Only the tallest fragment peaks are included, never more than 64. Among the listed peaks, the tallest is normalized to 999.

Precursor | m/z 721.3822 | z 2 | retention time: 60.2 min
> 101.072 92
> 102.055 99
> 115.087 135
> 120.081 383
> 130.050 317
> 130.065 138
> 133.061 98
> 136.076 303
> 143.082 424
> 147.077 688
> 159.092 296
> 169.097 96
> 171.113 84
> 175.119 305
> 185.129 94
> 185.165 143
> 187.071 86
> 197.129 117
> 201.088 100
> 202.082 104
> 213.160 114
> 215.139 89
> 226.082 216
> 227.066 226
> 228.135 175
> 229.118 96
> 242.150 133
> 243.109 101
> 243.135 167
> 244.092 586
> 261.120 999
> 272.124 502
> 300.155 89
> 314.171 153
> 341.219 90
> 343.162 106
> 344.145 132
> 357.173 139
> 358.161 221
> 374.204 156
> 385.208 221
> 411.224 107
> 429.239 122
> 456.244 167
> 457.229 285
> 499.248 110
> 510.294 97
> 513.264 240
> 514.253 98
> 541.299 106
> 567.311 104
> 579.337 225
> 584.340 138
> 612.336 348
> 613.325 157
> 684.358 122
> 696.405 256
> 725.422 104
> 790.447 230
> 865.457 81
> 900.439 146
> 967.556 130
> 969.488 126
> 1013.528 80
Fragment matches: immonium Q = 101.072, immonium E = 102.055, a2 = 115.087, y1-NH3 = 130.050, b2 = 143.082, y1 = 147.077, internal LA = 185.129, internal VL-CO = 185.165, internal AE = 201.088, internal VL = 213.160, internal EL-CO = 215.139, internal IN = 228.135, internal LAG = 242.150, y2-H2O = 243.109, internal EL = 243.135, y2-NH3 = 244.092, y2 = 261.120, b3 = 272.124, internal AEL = 314.171, internal LAGV = 341.219, internal EDV = 344.145, y3-NH3 = 357.173, internal LED = 358.161, y3 = 374.204, b4 = 385.208, b5 = 456.244, internal VLED = 457.229, b6 = 513.264, a7 = 584.340, b7 = 612.336, b8 = 725.422, b10 = 969.488
Peptide candidates:
1) AAELAGVLEDVINQ | 0.99
PTMs: none | Chemical formula: C62H104N16O23 | Precursor mass error: +2.7 ppm | Backbone bonds with an ion: 11 of 13 | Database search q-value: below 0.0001 | Protein: Oxidoreductase,alpha subunit (FRAAL1051, Q0RRU9) | Protein positions: 643-656 | Measured neutral mass: 1440.750 Da | Order not fixed by the main ion series: E9-D10

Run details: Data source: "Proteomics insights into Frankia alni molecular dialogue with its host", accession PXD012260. Sample source (organism): Frankia alni ACN14a. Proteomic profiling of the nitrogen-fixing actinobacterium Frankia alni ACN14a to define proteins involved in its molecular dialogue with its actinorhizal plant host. Sample conditions: strain: ACN14a. The protease here was trypsin. Source instrument: Q Exactive.